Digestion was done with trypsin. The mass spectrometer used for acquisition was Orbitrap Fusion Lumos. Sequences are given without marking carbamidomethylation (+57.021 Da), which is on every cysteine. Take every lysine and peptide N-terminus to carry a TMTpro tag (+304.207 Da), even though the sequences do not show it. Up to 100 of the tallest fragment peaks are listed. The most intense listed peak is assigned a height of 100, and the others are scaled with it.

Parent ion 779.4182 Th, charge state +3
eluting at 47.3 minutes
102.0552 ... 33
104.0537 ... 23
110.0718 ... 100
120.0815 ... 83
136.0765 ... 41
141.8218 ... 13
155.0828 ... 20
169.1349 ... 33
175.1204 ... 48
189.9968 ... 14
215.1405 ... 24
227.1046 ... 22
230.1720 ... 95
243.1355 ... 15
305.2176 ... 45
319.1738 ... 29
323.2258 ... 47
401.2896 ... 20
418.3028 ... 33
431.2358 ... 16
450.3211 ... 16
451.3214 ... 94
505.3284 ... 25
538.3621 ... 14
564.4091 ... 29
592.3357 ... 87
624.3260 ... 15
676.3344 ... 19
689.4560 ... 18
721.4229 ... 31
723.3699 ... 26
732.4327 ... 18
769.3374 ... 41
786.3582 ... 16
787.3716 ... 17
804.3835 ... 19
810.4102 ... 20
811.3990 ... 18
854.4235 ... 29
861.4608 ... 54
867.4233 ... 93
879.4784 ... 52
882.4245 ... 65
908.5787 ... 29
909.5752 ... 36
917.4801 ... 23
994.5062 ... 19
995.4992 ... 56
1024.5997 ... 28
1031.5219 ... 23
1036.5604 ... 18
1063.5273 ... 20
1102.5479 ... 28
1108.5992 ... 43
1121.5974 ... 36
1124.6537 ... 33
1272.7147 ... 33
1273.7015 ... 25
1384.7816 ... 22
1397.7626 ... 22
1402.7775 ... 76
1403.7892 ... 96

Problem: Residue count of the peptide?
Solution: 19 amino acid residues.

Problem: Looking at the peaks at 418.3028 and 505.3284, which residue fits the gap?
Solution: The peaks are 87.0256 apart, matching serine (S) with residue mass 87.0320.

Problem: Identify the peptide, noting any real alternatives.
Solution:
1. LSSEGTLEIANIQIEDSGR | 0.99

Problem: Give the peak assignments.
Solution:
102.06: immonium E
175.12: y1
305.22: whole tag
319.17: y3
418.30: b1
505.33: b2
676.33: y6
787.37: y7-NH3
804.38: y7
861.46: b6-H2O
879.48: b6
917.48: y8
1031.52: y9
1102.55: y10
1121.60: b8
Further peaks fit a co-eluting peptide: TGEMSGPVFTDSGIHIILR/3 at m/z 778.76, with y3 401.29, b4 723.37, b6 867.42, y10 1124.65